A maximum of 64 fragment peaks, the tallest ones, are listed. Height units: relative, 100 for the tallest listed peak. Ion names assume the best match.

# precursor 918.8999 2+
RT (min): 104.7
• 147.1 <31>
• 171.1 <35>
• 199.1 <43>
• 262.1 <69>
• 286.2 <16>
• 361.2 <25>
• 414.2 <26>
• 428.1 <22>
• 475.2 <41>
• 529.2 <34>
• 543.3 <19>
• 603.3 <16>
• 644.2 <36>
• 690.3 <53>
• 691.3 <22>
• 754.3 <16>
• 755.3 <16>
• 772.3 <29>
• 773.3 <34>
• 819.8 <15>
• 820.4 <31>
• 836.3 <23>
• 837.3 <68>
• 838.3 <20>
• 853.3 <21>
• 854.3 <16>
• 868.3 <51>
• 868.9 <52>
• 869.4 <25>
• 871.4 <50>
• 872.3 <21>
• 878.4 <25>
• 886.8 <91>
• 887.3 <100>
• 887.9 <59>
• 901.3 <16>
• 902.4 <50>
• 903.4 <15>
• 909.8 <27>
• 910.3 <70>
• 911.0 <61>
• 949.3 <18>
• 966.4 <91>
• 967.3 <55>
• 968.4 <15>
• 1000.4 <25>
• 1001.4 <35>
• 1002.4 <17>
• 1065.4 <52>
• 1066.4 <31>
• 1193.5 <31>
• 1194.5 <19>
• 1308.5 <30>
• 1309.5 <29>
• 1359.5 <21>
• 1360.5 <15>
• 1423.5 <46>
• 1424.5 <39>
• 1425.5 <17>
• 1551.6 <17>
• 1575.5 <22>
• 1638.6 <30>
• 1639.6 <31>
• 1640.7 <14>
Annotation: 147.1 = y1 +K; 262.1 = y2 +D; 361.2 = y3 +V; 475.2 = y4 +N; 603.3 = y5 +Q; 690.3 = y6 +S; 837.3 = y7 +M(ox); 966.4 = y8 +E; 1065.4 = y9 +V; 1193.5 = y10 +Q; 1308.5 = y11 +D; 1423.5 = y12 +D; 1551.6 = y13 +Q; 1638.6 = y14 +S; 819.8 = y14^2; 868.9 = y15^2 +P; 199.1 = b2 +TP; 286.2 = b3 +S; 414.2 = b4 +Q; 529.2 = b5 +D; 644.2 = b6 +D; 772.3 = b7 +Q; 871.4 = b8 +V; 1000.4 = b9 +E; 1575.5 = b14; 949.3 = y8-NH3; 754.3 = b7-H2O; 755.3 = b7-NH3; 853.3 = b8-H2O; 171.1 = a2; 909.8 = prec-H2O^2; 691.3 = y6 iso1; 838.3 = y7 iso1; 872.3 = b8 iso1; 967.3 = y8 iso1; 1066.4 = y9 iso1; 1194.5 = y10 iso1; 1309.5 = y11 iso1; 1424.5 = y12 iso1; 1639.6 = y14 iso1
Call: TPSQDDQVEM(ox)SQNVDK
Est. probability: 99%
Other possibilities: none close
Elemental formula: C72H117N21O33S | Monoisotopic mass: 1835.7843 Da | Error: +0.5 ppm | Measured neutral mass: 1835.785 Da

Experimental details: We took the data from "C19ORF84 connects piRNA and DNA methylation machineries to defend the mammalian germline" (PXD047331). The material is from Mus musculus. Digestion protease: trypsin. Spectra were acquired by HCD fragmentation; the instrument was Orbitrap Fusion Lumos. Fragment masses are of low resolution, good to about 0.5 m/z.